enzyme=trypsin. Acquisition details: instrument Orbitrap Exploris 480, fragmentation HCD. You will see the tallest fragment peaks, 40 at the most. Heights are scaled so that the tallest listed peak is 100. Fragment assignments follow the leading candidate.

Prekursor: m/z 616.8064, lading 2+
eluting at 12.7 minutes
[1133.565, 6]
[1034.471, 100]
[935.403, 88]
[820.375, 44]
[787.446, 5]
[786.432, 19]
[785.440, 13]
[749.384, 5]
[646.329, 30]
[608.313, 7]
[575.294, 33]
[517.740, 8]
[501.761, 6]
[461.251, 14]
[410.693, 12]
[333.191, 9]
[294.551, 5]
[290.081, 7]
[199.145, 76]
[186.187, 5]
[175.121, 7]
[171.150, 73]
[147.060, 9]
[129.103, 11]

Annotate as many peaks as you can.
{"171.150": "a2", "175.121": "y1", "199.145": "b2", "290.081": "internal DC(+71.04)", "333.191": "y3", "410.693": "y8^2+", "461.251": "y5", "517.740": "y10^2+", "575.294": "y6", "646.329": "y7", "820.375": "y8", "935.403": "y9", "1034.471": "y10"}

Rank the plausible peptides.
VVVDC(+71.04)ANGAASR
Certainty: 90%

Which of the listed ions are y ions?
y1, y3, y5, y6, y7, y8, y9 and y10.

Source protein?
Phosphoglucosamine mutase (glmM, A0A6N7IMU9, Desulfofundulus thermobenzoicus), residues 175 to 186 (not unique: other genes encoding it, 1).

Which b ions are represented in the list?
b2.

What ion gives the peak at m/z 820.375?
What appears at m/z 820.375 is y8, namely the last 8 residues (CANGAASR), charge 1+.